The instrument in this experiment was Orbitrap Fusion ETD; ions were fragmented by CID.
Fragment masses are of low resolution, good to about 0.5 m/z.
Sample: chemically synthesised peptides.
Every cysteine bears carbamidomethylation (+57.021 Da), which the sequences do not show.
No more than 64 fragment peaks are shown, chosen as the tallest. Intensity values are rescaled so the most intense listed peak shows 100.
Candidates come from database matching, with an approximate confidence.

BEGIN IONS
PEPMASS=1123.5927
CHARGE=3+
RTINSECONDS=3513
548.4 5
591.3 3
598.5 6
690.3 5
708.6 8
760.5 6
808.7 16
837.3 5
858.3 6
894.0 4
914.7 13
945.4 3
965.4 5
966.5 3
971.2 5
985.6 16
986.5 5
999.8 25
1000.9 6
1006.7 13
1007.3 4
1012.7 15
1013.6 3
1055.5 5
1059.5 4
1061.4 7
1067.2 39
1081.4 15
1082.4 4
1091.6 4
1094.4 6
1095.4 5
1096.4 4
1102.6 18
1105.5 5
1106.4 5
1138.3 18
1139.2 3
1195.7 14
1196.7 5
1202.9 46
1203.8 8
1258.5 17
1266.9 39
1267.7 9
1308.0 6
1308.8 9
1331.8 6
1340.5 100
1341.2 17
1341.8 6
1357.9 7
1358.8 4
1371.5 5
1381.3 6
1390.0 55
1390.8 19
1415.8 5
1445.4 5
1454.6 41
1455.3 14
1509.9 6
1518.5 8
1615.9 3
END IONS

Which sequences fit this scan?
GLYQEVM[Oxidation]QENYGILVSLGYPIPKPDLIFR, probability 99%

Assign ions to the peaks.
y4 = 548.4; y6 = 760.5; y8 = 985.6; y10 = 1195.7; y10++ = 598.5; y12 = 1415.8; y14 = 1615.9; y14++ = 808.7; y15++ = 858.3; y16++ = 914.7; y17++ = 971.2; y18++ = 999.8; y19++ = 1081.4; y20++ = 1138.3; y21++ = 1202.9; y22++ = 1266.9; y23++ = 1340.5; y24++ = 1390.0; y25++ = 1454.6; y26++ = 1518.5; y26+++ = 1012.7; y27+++ = 1067.2; b5 = 591.3; b6 = 690.3; b7 = 837.3; b8 = 965.4; b9 = 1094.4; b11 = 1371.5; y11-NH3 = 1341.8; b8 13C = 966.5; y8 13C = 986.5; b9 13C = 1095.4; y10 13C = 1196.7

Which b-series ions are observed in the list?
b5, b6, b7, b8, b9 and b11.